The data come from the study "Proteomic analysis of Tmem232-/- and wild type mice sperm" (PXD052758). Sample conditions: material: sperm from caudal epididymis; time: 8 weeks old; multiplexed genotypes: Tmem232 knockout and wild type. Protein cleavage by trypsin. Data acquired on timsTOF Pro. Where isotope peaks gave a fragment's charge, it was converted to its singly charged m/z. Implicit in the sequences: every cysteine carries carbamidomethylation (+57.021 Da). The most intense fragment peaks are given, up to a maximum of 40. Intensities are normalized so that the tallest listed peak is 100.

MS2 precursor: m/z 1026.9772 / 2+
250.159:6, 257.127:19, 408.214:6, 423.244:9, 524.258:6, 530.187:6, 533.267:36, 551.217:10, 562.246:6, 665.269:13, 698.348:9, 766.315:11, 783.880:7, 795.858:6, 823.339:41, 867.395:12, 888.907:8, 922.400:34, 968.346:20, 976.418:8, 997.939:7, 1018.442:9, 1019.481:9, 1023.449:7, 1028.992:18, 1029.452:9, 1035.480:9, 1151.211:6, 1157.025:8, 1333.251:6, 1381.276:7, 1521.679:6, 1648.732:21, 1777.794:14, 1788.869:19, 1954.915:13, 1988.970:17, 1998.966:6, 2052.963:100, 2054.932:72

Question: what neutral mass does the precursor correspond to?
2051.940 Da, from (m/z − 1.00728) × 2.

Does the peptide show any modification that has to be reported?
Yes, it is modified: oxidation on M14.

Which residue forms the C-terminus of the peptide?
Residue: arginine (R).

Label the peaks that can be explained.
551.217  y4
665.269  y5 +N
766.315  y6 +T
823.339  y7 +G
922.400  y8 +V
1035.480  y9 +L
1648.732  y14
888.907  y15^2 +Q
533.267  b4
1018.442  y9-NH3
698.348  internal PDCLLV

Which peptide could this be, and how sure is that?
YLQQPDCLLVGTNM[+15.9949]DNR
ID confidence: near certain, 99%

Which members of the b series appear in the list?
b4.

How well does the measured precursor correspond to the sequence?
The calculated m/z comes out at 1026.9775, for an error of -0.3 ppm.

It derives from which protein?
Glycerol-3-phosphate phosphatase (Pgp, Q8CHP8), residues 187 to 203.